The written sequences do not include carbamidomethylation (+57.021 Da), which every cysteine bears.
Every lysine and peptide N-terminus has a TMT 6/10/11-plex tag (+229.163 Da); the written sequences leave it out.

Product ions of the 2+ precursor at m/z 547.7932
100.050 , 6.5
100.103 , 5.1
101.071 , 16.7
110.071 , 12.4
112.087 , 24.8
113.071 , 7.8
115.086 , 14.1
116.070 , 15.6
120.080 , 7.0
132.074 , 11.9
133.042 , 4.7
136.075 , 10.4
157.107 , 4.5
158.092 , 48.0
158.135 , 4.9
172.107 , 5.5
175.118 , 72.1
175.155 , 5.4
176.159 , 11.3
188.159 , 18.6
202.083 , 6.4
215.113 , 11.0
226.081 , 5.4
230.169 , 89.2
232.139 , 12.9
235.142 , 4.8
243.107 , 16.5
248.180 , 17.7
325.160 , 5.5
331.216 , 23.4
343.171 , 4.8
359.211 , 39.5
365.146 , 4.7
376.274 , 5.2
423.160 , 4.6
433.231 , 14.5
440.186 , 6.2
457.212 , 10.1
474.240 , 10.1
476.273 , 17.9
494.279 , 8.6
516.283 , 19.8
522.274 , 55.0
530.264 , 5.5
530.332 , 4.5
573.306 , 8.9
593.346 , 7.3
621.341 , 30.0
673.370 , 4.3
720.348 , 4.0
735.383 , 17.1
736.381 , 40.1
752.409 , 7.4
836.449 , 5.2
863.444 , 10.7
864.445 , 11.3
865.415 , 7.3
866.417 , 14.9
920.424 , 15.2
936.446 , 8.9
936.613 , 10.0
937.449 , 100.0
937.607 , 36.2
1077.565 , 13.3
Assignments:
175.118: y(1) +R
232.139: y(2) +G
474.240: y(4) +NQ
573.306: y(5) +V
359.211: b(1) +E
522.274: b(2) +Y
621.341: b(3) +V
735.383: b(4) +N
863.444: b(5) +Q
157.107: y(1)-H2O
158.092: y(1)-NH3
215.113: y(2)-NH3
343.171: y(3)-NH3
457.212: y(4)-NH3
331.216: a(1)
494.279: a(2)
593.346: a(3)
101.071: immonium Q
112.087: immonium R-NH3
136.075: immonium Y
230.169: tag ion
864.445: b(5) M+1
Candidates, best first:
1. EYVNQGR	99%
Chemical formula: C44[13C]4H76N13[15N]O15
Monoisotopic mass: 1093.5719 Da
Precursor mass error: -0.1 ppm
Matched intensity: 50%
Bond coverage: 6 of 6
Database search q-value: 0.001
Precursor neutral mass: 1093.572 Da
Order not shown by the fragments: none

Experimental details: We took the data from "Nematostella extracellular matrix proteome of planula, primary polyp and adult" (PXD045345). Sampled organism(s): Nematostella vectensis. The sample: material: decellularized mesoglea (extracellular matrix). The digestion used trypsin. Mass spectrometer used: Q Exactive.